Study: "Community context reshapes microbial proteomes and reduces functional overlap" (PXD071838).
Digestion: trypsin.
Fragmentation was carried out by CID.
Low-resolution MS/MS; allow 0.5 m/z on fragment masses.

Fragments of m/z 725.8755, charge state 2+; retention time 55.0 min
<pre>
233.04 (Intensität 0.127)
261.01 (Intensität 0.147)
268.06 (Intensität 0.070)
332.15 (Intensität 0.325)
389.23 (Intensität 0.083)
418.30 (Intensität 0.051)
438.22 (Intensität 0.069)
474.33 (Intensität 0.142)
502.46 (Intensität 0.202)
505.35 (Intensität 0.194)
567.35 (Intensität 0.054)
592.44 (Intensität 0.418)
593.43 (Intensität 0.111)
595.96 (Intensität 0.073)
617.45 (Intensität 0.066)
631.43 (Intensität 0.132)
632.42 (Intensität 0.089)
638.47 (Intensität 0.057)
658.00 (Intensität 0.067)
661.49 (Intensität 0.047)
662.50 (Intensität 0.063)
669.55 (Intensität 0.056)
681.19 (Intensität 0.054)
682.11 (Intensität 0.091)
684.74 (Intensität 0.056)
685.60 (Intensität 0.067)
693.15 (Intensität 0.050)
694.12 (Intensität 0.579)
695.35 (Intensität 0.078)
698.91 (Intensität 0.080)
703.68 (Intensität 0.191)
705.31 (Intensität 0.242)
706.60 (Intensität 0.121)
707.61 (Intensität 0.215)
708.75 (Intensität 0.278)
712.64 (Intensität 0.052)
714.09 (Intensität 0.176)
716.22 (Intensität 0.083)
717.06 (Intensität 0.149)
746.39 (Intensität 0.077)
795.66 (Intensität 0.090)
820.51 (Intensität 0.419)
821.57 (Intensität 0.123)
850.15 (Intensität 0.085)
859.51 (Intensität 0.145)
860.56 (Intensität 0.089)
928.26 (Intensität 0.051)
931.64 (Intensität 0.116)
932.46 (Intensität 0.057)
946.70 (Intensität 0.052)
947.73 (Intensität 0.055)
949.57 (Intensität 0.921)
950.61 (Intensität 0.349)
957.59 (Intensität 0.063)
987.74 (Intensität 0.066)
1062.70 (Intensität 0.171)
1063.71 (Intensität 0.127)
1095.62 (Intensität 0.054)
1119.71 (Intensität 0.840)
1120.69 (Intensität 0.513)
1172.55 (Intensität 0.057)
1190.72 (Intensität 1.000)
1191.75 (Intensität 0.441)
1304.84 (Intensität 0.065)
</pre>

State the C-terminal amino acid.
Lysine, i.e. K.

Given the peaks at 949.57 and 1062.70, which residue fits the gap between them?
That is a gap of 113.13, so it matches leucine or isoleucine (L/I) (residue mass 113.08).

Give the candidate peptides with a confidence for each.
* M(ox)IAGLEDISSGTLK (prob. 99%)

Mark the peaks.
mz,ion
418.30,y4
505.35,y5
592.44,y6
820.51,y8
949.57,y9
1062.70,y10
1119.71,y11
1190.72,y12
595.96,y12^2
332.15,b3
389.23,b4
502.46,b5
631.43,b6
746.39,b7
859.51,b8
946.70,b9
1304.84,b13
931.64,y9-H2O
474.33,a5
717.06,parent-H2O^2
593.43,y6 M+1
821.57,y8 M+1
860.56,b8 M+1
950.61,y9 M+1
1063.71,y10 M+1
1120.69,y11 M+1
1191.75,y12 M+1